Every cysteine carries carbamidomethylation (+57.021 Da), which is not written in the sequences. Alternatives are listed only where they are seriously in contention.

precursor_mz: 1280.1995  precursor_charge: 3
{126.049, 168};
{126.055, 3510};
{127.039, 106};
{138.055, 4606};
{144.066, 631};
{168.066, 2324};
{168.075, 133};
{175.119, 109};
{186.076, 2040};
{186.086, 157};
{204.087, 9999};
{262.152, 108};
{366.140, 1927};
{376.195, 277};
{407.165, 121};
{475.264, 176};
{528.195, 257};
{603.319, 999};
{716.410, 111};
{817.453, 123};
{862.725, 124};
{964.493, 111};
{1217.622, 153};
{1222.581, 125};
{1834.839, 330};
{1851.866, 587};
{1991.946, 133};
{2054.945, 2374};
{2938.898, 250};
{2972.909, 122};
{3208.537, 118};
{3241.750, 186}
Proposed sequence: WTNDLGSNM[Oxidation]TIGAVNSR with an N-glycan of about 1986 Da, composition not settled, taking the precursor as the M+1 isotope peak
Confidence: 90%
Could also be: n/a
Neutral mass: 3837.577 Da
Identified fragments:
ion	m/z
HexNAc fragment	138.055
HexNAc fragment	144.066
HexNAc-2H2O	168.066
y1	175.119
HexNAc-H2O	186.076
HexNAc	204.087
y2	262.152
HexHexNAc	366.140
y3	376.195
y4	475.264
Hex2HexNAc	528.195
y6	603.319
y7	716.410
y8	817.453
y9	964.493
y12	1222.581
Y0	1851.866
Y1	2054.945

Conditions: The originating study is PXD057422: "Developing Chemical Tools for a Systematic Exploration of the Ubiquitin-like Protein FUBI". Sample: Homo sapiens. Recorded for this sample: strain: HEK293T; material: cell lysate pulldown; extract: neutravidin affinity pulldown. Enzymatic digestion was performed using trypsin. Instrument of acquisition: Orbitrap Exploris 480. Note that fragments of known charge are reported as if singly charged.